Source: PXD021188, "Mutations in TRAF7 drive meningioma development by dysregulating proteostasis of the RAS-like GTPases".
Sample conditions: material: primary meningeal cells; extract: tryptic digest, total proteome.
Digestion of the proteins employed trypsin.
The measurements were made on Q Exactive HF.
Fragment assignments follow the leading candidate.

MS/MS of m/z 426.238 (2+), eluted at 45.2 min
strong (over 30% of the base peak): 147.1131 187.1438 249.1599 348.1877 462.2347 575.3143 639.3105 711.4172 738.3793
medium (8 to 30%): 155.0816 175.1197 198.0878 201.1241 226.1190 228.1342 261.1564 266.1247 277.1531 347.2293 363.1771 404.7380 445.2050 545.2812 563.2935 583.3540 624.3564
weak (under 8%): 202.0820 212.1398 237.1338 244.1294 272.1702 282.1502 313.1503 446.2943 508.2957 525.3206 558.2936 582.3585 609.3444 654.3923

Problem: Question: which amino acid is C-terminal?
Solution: Lysine (K)

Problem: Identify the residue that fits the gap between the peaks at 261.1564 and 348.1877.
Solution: The separation is 87.0313, consistent with serine (S) at residue mass 87.0320.

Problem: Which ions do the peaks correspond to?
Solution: y1 +K = 147.1131, y2 +N = 261.1564, y3 +S = 348.1877, y4 +N = 462.2347, y5 +L = 575.3143, y6 +Y = 738.3793, b2 +LY = 277.1531, y2-NH3 = 244.1294, y4-NH3 = 445.2050, y5-NH3 = 558.2936, a2 = 249.1599, int(NS) = 202.0820, int(LN) = 228.1342

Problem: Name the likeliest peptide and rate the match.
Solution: LYLNSNK
Probability correct: 99%